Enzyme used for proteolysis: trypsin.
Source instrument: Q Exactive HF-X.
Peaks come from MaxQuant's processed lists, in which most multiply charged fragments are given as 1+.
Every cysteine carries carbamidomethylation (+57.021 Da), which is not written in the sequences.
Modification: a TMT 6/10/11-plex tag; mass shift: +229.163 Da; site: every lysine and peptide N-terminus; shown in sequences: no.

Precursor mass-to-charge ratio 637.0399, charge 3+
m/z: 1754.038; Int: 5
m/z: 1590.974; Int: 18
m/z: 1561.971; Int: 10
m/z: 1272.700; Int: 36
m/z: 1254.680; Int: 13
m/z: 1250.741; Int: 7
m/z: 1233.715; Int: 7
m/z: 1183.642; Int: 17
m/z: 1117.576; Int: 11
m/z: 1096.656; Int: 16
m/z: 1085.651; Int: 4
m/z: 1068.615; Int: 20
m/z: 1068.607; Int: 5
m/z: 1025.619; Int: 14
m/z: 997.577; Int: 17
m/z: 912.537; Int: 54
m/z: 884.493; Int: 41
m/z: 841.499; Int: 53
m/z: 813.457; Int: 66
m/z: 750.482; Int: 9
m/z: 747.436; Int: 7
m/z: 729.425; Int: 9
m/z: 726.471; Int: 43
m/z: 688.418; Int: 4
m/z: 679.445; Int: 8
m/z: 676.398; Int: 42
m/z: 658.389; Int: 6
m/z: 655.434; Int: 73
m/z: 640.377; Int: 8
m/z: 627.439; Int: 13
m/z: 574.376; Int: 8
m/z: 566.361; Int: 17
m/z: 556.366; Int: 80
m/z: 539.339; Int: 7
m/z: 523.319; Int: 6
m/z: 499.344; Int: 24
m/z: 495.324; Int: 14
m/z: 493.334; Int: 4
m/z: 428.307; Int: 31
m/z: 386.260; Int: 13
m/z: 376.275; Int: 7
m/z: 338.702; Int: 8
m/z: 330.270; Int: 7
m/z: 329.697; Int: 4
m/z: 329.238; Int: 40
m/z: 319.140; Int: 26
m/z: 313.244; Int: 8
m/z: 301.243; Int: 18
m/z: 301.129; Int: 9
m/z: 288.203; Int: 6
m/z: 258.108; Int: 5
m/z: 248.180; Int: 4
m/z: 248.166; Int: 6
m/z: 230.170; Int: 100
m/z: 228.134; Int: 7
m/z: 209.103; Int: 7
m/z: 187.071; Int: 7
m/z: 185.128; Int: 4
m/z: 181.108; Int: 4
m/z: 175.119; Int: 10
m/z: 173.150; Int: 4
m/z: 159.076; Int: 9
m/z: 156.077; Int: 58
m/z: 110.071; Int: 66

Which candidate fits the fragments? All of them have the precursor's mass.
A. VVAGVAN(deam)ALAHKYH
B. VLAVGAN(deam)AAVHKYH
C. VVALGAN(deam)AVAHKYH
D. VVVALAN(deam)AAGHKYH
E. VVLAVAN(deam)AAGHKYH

A

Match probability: 99%
Annotated peaks:
imm(H)	110.071
y1	156.077
internal AN(deam)-CO	159.076
internal AH-CO	181.108
internal AL	185.128
internal AN(deam)	187.071
internal AH	209.103
internal VAG	228.134
tag ion	230.170
internal AN(deam)A	258.108
y2-H2O	301.129
a1	301.243
y2	319.140
b1	329.238
y3 2+	338.702
b2	428.307
internal HK	495.324
b3	499.344
b4	556.366
internal AHK	566.361
a5	627.439
b5	655.434
y3-H2O	658.389
y3	676.398
internal LAHK	679.445
b6	726.471
internal AHKY	729.425
y4	813.457
b7	841.499
y5	884.493
b8	912.537
y6	997.577
b9	1025.619
y7	1068.615
b10	1096.656
y8	1183.642
b11	1233.715
y9	1254.680
b12	1590.974
b13	1754.038